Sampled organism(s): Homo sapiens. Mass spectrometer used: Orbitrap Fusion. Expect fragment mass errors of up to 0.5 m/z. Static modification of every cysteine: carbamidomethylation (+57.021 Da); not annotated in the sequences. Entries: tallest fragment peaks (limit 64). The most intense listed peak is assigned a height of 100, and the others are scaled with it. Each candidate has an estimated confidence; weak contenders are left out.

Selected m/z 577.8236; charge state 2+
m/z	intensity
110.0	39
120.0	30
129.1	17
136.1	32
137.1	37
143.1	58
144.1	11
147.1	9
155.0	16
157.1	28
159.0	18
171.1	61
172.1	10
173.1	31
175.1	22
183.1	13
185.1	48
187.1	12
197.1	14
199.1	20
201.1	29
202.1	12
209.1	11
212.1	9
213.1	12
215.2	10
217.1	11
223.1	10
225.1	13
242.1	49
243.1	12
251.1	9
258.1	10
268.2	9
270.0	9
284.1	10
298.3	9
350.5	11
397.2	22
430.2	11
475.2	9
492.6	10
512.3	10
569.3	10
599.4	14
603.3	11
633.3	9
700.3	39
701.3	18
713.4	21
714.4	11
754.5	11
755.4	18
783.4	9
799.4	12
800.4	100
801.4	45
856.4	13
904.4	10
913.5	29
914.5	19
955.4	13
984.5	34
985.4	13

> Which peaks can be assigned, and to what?
* 185.1 = y1+
* 298.3 = y2+
* 397.2 = y3+
* 512.3 = y4+
* 599.4 = y5+
* 713.4 = y6+
* 800.4 = y7+
* 913.5 = y8+
* 984.5 = y9+
* 171.1 = b2+
* 242.1 = b3+
* 143.1 = a2+
* 714.4 = y6+ 13C
* 801.4 = y7+ 13C
* 914.5 = y8+ 13C
* 985.4 = y9+ 13C

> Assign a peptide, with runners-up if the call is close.
GLALSNSDVIR[Label:13C(6)15N(4)] (prob. 99%)